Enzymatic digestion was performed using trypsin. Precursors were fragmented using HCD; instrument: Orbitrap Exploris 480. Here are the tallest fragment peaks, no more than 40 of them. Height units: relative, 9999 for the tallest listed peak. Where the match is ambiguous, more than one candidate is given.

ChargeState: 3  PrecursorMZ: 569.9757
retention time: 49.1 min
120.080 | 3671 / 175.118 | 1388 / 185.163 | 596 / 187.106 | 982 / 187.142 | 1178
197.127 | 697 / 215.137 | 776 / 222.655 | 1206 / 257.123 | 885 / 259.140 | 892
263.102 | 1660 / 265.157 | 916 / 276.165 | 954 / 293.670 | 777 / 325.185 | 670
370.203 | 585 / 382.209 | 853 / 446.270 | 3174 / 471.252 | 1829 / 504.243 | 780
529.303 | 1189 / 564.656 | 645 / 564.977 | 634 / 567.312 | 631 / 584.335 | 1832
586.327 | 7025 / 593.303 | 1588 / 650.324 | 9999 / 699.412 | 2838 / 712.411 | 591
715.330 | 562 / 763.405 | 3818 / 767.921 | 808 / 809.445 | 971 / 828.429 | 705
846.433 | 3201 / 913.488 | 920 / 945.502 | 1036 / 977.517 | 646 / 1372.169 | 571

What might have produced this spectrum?
LTQQLFDVLGM(+15.99)AVTR (0.99)

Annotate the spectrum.
imm(F) 120.080
y1 175.118
a2 187.142
b2-H2O 197.127
b2 215.137
int. QQ 257.123
y2-NH3 259.140
int. FD 263.102
y2 276.165
b3-H2O 325.185
int. QQL 370.203
y7²⁺ 382.209
y4 446.270
b4 471.252
int. QLFD 504.243
y5-CH4SO 529.303
b5-NH3 567.312
b5 584.335
y6-CH4SO 586.327
y5 593.303
y6 650.324
y7-CH4SO 699.412
y7 763.405
b7-H2O 828.429
b7 846.433
b8 945.502
y9 977.517

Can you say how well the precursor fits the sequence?
The error is +1.6 ppm, given a calculated m/z of 569.9748.

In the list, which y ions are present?
y1, y2, y4, y5, y6, y7 and y9.

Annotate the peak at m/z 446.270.
Identity of m/z 446.270: y4 - the last 4 residues (AVTR), charge 1+.